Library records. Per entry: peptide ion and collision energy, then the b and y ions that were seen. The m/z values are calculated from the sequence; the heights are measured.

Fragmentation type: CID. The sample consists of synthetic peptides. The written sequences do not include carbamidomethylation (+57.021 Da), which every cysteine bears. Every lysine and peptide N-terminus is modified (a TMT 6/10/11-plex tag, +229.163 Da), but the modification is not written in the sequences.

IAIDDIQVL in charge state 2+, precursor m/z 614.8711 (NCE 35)
<pre>
231.1703(15.4%) = y2;
359.2289(7.7%) = y3;
527.3754(7.7%) = b3;
757.4293(15.4%) = b5;
870.5134(30.8%) = b6;
998.5720(100.0%) = b7
</pre>

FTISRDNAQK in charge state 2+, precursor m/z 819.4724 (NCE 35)
<pre>
376.2757(39.3%) = y1;
377.2386(16.7%) = b1;
475.2689(1.2%) = b6++;
478.2863(14.3%) = b2;
480.7748(1.2%) = y6++;
504.3343(10.7%) = y2;
524.2908(1.2%) = y7++;
532.2903(1.2%) = b7++;
567.8089(2.4%) = b8++;
575.3714(11.9%) = y3;
580.8329(4.8%) = y8++;
591.3704(11.9%) = b3;
631.3568(15.5%) = y9++;
678.4024(4.8%) = b4;
689.4144(100.0%) = y4;
804.4413(29.8%) = y5;
834.5035(13.1%) = b5;
949.5305(83.3%) = b6;
960.5424(1.2%) = y6;
1047.5745(10.7%) = y7;
1063.5734(9.5%) = b7;
1134.6105(9.5%) = b8;
1160.6584(9.5%) = y8;
1261.7062(33.3%) = y9;
1262.6691(42.8%) = b9
</pre>

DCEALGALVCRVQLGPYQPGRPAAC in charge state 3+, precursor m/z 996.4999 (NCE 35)
<pre>
345.1971(18.6%) = b1;
418.1755(8.6%) = y4;
505.2278(8.6%) = b2;
574.2766(2.9%) = y5;
631.2980(2.9%) = y6;
634.2704(32.9%) = b3;
643.8192(1.4%) = y12++;
705.3075(35.7%) = b4;
707.8484(4.3%) = y13++;
728.3508(42.8%) = y7;
737.8708(27.1%) = b11++;
757.3826(4.3%) = y14++;
787.4050(8.6%) = b12++;
818.3916(28.6%) = b5;
835.4332(12.9%) = y15++;
851.4343(30.0%) = b13++;
856.4094(7.1%) = y8;
875.4130(22.9%) = b6;
907.9764(37.1%) = b14++;
915.4485(14.3%) = y16++;
936.4871(18.6%) = b15++;
946.4501(42.8%) = b7;
964.9827(15.7%) = y17++;
985.0135(1.4%) = b16++;
1019.4727(5.7%) = y9;
1021.5248(14.3%) = y18++;
1057.0433(11.4%) = y19++;
1059.5342(30.0%) = b8;
1066.5452(25.7%) = b17++;
1085.5541(64.3%) = y20++;
1116.5255(45.7%) = y10;
1130.5745(44.3%) = b18++;
1142.0961(38.6%) = y21++;
1158.6027(28.6%) = b9;
1173.5470(54.3%) = y11;
1177.6146(72.9%) = y22++;
1179.1008(25.7%) = b19++;
1207.6116(10.0%) = b20++;
1242.1360(11.4%) = y23++;
1285.6621(2.9%) = b21++;
1286.6310(24.3%) = y12;
1318.6333(5.7%) = b10;
1322.1512(100.0%) = y24++;
1369.7070(2.9%) = b23++;
1405.2256(1.4%) = b24++;
1414.6896(21.4%) = y13;
1474.7344(1.4%) = b11;
1513.7581(12.9%) = y14;
1573.8029(1.4%) = b12;
1701.8613(1.4%) = b13;
1814.9454(2.9%) = b14
</pre>